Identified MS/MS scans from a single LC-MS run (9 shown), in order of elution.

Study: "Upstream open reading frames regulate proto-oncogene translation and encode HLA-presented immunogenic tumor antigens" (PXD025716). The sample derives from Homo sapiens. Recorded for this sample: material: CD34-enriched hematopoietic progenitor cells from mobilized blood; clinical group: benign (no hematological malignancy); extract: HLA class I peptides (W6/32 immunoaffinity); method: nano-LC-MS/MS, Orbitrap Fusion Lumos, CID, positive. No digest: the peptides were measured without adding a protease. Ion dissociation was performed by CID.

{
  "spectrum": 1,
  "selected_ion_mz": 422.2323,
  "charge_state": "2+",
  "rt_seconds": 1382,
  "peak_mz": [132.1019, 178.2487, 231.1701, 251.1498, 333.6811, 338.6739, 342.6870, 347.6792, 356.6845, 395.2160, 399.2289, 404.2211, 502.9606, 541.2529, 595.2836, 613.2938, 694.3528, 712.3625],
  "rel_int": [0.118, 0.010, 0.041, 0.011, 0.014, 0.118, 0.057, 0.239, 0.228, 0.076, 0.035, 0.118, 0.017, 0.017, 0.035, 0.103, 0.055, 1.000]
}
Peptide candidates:
1) IHSSSTVL (prob. 0.90)
Modified residues: none
Theoretical neutral mass: 842.4498 Da
Mass error: +0.3 ppm
Share of listed intensity explained: 80%
Cleavages seen: 3 of 7
Fragment assignments:
132.1019,y1
231.1701,y2
251.1498,b2
347.6792,b7-H2O++
356.6845,b7++
595.2836,b6-H2O
613.2938,b6
694.3528,b7-H2O
712.3625,b7

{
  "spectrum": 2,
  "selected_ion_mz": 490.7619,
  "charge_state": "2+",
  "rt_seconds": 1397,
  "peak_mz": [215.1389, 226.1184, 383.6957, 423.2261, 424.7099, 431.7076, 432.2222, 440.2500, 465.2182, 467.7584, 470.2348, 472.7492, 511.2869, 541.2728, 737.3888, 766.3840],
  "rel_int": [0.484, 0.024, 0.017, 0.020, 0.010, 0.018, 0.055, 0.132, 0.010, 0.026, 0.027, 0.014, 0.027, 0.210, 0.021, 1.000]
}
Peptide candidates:
1) RSPEAPQPV (prob. 0.99)
Modified residues: none
Theoretical neutral mass: 979.5087 Da
Mass error: +0.6 ppm
Share of listed intensity explained: 96%
Cleavages seen: 5 of 8
Fragment assignments:
215.1389,y2
226.1184,int(PQ)
383.6957,b7++
423.2261,y4-NH3
432.2222,b8++
440.2500,y4
470.2348,b4
511.2869,y5
541.2728,b5
737.3888,y7
766.3840,b7

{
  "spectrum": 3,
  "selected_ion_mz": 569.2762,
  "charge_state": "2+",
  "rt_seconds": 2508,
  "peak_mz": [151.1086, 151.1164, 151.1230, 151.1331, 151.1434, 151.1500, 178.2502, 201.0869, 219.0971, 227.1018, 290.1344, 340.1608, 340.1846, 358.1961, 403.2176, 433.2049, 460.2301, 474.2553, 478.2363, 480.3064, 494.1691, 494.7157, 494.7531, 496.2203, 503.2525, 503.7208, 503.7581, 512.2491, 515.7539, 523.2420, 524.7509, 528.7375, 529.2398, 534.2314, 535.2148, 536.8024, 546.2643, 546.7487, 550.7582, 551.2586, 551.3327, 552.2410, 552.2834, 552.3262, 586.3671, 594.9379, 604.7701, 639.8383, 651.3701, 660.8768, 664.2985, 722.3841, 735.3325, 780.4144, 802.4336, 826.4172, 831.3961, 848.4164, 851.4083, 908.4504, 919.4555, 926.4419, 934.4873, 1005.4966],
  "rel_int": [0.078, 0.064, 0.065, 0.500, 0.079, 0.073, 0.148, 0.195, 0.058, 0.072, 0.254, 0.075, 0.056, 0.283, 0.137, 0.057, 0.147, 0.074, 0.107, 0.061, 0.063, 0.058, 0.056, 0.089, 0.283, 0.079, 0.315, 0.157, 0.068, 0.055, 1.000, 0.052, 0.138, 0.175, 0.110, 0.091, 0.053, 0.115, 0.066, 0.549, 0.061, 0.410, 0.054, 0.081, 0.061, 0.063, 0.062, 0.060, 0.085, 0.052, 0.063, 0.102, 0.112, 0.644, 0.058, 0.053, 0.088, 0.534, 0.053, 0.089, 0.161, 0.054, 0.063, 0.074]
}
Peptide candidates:
1) M(ox)LSNTTAIAEA (prob. 0.90)
Modified residues: oxidation on M1
Theoretical neutral mass: 1136.5383 Da
Mass error: -0.4 ppm
Share of listed intensity explained: 18%
Cleavages seen: 4 of 10
Fragment assignments:
201.0869,y2-H2O
219.0971,y2
290.1344,y3
403.2176,y4
474.2553,y5
664.2985,b6
735.3325,b7
831.3961,b8-NH3
848.4164,b8
919.4555,b9

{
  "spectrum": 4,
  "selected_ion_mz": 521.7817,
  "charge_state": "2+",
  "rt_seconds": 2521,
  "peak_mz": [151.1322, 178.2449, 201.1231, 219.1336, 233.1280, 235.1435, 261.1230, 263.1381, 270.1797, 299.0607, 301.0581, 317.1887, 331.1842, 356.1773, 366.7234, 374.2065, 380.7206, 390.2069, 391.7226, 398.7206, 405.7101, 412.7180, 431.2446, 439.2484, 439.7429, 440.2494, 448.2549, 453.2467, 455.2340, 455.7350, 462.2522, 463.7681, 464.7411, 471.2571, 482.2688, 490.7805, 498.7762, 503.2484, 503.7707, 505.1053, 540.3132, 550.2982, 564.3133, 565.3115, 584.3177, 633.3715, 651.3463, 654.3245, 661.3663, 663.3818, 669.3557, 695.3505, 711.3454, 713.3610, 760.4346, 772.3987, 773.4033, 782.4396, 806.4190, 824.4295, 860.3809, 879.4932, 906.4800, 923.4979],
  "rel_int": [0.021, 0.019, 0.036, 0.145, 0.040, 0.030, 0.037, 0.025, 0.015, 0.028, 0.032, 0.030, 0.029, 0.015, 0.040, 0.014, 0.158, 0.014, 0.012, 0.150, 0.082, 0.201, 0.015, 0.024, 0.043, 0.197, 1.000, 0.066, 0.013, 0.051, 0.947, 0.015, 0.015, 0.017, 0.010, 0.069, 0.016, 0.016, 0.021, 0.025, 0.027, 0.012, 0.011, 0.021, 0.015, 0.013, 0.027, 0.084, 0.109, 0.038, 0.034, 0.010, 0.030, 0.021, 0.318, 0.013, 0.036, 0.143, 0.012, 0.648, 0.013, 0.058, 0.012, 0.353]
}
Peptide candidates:
1) YPIEHGIIT (prob. 0.95)
Modified residues: none
Theoretical neutral mass: 1041.5495 Da
Mass error: -0.6 ppm
Share of listed intensity explained: 36%
Cleavages seen: 6 of 8
Fragment assignments:
233.1280,a2
261.1230,b2
374.2065,b3
391.7226,y7++
405.7101,b7++
431.2446,y8-H2O++
440.2494,y8++
453.2467,b8-H2O++
462.2522,b8++
503.2484,b4
540.3132,y5
651.3463,y6-H2O
669.3557,y6
782.4396,y7
879.4932,y8
923.4979,b8

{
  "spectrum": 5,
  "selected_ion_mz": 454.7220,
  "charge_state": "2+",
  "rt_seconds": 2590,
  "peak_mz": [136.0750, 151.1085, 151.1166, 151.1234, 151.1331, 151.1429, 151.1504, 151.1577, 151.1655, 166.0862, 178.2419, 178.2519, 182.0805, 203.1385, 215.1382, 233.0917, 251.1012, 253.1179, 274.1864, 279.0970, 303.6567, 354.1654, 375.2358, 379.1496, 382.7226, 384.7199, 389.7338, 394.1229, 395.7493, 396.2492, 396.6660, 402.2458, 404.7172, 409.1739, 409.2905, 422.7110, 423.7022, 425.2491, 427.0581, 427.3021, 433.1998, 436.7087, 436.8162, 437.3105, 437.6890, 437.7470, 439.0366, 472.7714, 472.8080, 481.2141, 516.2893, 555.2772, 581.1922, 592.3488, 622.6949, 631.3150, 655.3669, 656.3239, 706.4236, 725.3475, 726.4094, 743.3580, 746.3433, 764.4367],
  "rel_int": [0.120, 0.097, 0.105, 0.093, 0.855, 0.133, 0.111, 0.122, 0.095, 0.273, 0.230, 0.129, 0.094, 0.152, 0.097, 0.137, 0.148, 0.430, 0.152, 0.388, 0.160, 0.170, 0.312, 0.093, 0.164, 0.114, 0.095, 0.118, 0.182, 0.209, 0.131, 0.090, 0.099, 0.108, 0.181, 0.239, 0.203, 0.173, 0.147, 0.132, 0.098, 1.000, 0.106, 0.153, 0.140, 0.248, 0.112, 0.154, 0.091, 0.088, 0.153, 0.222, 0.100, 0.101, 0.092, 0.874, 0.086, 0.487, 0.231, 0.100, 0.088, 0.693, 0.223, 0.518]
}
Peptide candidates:
1) TPTPSATSF (prob. 0.90)
Modified residues: none
Theoretical neutral mass: 907.4287 Da
Mass error: +0.8 ppm
Share of listed intensity explained: 18%
Cleavages seen: 3 of 8
Fragment assignments:
166.0862,y1
253.1179,y2
354.1654,y3
555.2772,b6
656.3239,b7
725.3475,b8-H2O
743.3580,b8

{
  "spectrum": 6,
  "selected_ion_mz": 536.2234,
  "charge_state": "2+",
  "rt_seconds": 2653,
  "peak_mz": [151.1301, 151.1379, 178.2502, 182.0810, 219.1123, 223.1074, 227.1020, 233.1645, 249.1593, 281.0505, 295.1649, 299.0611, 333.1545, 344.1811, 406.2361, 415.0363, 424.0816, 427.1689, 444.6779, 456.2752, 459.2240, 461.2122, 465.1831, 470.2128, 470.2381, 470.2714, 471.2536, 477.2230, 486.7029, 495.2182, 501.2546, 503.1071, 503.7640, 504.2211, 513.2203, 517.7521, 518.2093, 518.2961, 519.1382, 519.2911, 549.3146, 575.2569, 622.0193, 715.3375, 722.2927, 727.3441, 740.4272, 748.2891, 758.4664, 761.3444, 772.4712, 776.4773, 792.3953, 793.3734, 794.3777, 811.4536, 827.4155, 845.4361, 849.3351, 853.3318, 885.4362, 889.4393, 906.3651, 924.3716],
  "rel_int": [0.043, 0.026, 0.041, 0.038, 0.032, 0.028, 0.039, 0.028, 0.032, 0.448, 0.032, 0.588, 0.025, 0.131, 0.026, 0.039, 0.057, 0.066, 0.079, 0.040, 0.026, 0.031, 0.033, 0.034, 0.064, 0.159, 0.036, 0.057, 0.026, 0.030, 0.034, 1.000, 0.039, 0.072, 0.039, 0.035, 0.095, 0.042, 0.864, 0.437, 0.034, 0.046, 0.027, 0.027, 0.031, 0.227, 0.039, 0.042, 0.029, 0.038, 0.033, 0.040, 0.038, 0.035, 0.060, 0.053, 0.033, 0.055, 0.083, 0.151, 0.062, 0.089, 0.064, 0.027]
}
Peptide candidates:
1) FAMM(ox)HGGTGF (prob. 0.85)
Modified residues: oxidation on M4
Theoretical neutral mass: 1070.4314 Da
Mass error: +0.8 ppm
Share of listed intensity explained: 11%
Cleavages seen: 7 of 9
Fragment assignments:
219.1123,b2
223.1074,y2
427.1689,y8++
444.6779,b9-H2O++
504.2211,precursor-CH4SO++
575.2569,y6
722.2927,y7
748.2891,b7
849.3351,b8
853.3318,y8
906.3651,b9
924.3716,y9

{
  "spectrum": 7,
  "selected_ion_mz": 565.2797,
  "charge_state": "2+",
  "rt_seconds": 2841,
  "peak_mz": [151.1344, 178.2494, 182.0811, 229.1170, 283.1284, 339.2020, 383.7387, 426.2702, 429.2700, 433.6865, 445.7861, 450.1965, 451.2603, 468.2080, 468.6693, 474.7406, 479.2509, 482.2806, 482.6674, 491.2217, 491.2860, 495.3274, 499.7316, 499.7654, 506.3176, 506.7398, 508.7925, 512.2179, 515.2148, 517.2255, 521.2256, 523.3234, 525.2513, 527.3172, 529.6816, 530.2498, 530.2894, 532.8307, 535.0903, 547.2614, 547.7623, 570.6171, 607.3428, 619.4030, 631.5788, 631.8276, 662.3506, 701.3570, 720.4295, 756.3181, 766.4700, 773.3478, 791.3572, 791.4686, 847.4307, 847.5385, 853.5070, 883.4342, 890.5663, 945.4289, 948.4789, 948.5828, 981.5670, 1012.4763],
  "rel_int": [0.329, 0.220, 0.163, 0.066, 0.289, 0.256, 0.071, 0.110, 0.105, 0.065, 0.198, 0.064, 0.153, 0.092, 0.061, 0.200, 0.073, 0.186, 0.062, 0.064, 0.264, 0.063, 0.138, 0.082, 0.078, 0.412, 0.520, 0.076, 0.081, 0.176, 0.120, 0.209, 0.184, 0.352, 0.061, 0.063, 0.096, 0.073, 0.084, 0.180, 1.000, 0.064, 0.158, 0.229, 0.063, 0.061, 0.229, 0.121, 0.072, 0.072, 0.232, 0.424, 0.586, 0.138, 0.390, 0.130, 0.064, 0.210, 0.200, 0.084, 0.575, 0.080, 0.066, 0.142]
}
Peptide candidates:
1) LPQPPEGQTY (prob. 0.90)
Modified residues: none
Theoretical neutral mass: 1128.5451 Da
Mass error: -0.3 ppm
Share of listed intensity explained: 28%
Cleavages seen: 4 of 9
Fragment assignments:
182.0811,y1
283.1284,y2
339.2020,b3
450.1965,y4-H2O
468.2080,y4
662.3506,b6
701.3570,b7-H2O
773.3478,y7-H2O
791.3572,y7
847.4307,b8
948.4789,b9

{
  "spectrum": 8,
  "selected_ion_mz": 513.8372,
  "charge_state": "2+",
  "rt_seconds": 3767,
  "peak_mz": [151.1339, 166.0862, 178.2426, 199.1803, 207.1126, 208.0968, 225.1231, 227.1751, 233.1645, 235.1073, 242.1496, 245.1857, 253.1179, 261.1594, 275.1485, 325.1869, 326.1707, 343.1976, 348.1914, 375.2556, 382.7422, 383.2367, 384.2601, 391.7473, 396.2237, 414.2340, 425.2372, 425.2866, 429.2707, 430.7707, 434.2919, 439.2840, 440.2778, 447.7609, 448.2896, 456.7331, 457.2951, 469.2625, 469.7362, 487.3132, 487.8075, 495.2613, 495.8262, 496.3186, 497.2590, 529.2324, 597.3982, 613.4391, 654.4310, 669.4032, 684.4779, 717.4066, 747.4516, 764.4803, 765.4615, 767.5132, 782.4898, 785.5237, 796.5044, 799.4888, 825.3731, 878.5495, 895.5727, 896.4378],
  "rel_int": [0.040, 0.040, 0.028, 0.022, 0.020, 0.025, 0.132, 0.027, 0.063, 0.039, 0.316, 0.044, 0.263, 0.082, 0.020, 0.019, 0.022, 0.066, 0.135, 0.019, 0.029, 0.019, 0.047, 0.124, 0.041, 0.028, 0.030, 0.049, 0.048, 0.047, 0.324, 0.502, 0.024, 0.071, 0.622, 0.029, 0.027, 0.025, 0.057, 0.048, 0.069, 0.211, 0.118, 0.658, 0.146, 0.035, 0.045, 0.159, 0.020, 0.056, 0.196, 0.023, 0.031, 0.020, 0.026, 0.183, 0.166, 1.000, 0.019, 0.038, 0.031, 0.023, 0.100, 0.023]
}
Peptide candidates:
1) IQTAVRLLL (prob. 0.99)
Modified residues: none
Theoretical neutral mass: 1025.6597 Da
Mass error: +0.1 ppm
Share of listed intensity explained: 57%
Cleavages seen: 7 of 8
Fragment assignments:
225.1231,b2-NH3
227.1751,y2-H2O
242.1496,b2
245.1857,y2
325.1869,b3-H2O
326.1707,b3-NH3
343.1976,b3
382.7422,b7-H2O++
383.2367,b7-NH3++
384.2601,y7-H2O++
391.7473,b7++
396.2237,b4-H2O
414.2340,b4
439.2840,b8-H2O++
448.2896,b8++
457.2951,y8++
613.4391,y5
669.4032,b6
684.4779,y6
764.4803,b7-H2O
765.4615,b7-NH3
767.5132,y7-H2O
782.4898,b7
785.5237,y7
878.5495,b8-NH3
895.5727,b8

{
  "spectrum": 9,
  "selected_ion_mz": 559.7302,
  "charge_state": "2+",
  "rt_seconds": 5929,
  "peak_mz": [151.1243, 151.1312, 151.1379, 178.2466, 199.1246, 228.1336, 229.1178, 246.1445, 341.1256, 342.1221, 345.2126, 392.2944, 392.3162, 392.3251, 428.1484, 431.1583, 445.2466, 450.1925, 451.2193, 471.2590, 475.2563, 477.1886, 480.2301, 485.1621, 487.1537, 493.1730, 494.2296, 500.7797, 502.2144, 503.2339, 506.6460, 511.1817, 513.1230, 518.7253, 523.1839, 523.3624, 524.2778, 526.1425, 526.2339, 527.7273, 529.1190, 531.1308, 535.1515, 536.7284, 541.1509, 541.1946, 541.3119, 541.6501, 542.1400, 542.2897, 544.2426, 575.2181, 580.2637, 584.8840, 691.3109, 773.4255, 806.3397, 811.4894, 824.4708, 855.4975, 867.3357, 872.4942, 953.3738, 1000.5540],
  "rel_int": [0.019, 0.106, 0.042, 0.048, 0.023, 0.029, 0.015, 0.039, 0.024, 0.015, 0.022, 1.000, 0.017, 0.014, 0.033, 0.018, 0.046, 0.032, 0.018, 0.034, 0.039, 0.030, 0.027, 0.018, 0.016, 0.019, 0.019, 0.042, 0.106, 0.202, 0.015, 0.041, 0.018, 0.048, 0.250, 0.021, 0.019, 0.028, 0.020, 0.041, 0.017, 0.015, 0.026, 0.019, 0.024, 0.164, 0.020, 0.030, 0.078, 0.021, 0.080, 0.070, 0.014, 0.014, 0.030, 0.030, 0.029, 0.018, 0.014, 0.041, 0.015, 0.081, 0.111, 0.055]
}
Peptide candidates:
1) SPMDIFDM(ox)F (prob. 0.90)
Modified residues: oxidation on M8
Theoretical neutral mass: 1117.4460 Da
Mass error: -0.2 ppm
Share of listed intensity explained: 12%
Cleavages seen: 5 of 8
Fragment assignments:
428.1484,y3
431.1583,b4
526.2339,b5-H2O
527.7273,precursor-CH4SO++
544.2426,b5
575.2181,y4
691.3109,b6
806.3397,b7
953.3738,b8